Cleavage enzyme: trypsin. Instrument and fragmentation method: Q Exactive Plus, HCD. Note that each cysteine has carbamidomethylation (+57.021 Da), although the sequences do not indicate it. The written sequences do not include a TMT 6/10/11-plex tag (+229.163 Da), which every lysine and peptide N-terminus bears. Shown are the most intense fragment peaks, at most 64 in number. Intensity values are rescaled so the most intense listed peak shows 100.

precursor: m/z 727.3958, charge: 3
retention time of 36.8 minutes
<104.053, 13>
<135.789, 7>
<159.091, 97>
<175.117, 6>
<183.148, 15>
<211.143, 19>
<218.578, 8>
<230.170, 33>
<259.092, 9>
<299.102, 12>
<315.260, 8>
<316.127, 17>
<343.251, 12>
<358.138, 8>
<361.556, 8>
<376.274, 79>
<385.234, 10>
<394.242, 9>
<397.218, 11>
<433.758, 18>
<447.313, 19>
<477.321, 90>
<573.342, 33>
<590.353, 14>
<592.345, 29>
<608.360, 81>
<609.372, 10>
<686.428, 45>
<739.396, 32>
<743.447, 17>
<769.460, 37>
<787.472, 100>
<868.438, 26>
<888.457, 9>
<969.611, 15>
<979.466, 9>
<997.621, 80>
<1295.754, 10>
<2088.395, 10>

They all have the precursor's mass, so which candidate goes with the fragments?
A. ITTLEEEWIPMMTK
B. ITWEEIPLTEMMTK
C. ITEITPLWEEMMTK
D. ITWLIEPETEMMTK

Answer: C (ITEITPLWEEMMTK).

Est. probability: 99%
Ion assignments:
104.053,immonium M
159.091,immonium W
183.148,internal PL-CO
211.143,internal PL
230.170,intact tag
259.092,internal EE
315.260,a(1)
316.127,internal WE
343.251,b(1)
376.274,y(1)
477.321,y(2)
573.342,b(3)
590.353,y(3)-H2O
608.360,y(3)
686.428,b(4)
739.396,y(4)
769.460,b(5)-H2O
787.472,b(5)
868.438,y(5)
969.611,a(7)
979.466,y(6)-H2O
997.621,b(7)